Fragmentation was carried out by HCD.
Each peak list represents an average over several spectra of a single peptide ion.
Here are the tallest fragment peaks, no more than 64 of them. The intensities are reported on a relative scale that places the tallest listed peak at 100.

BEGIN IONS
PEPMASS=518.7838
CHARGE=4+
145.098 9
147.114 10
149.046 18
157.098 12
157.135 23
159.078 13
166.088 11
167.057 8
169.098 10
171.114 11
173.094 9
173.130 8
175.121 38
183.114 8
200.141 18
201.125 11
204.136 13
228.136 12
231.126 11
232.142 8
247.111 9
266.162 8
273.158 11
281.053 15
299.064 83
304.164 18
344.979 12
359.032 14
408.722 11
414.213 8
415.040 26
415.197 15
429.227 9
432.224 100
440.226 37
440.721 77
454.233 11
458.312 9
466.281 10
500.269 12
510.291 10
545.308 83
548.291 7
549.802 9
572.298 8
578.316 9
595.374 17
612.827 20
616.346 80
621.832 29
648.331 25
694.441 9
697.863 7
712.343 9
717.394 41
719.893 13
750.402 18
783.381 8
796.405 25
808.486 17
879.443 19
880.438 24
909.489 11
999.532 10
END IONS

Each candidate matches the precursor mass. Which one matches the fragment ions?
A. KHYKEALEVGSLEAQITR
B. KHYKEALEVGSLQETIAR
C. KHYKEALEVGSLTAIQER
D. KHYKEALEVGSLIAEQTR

C

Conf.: very high, 99%
Peak identities: 432.224 (y3), 545.308 (y4), 616.346 (y5), 717.394 (y6), 175.121 (y1), 621.832 (b11^2), 612.827 (b11-18^2), 304.164 (y2), 415.197 (y3-17), 719.893 (b13-18^2), 157.098 (internal VG), 500.269 (b8^2), 201.125 (internal SL), 273.158 (y4^2), 999.532 (b8), 145.098 (internal TA-28), 578.316 (b10^2), 549.802 (b9^2), 173.094 (internal TA), 429.227 (b3), 414.213 (y3-18), 183.114 (internal SL-18), 266.162 (b2), 173.130 (internal SL-28)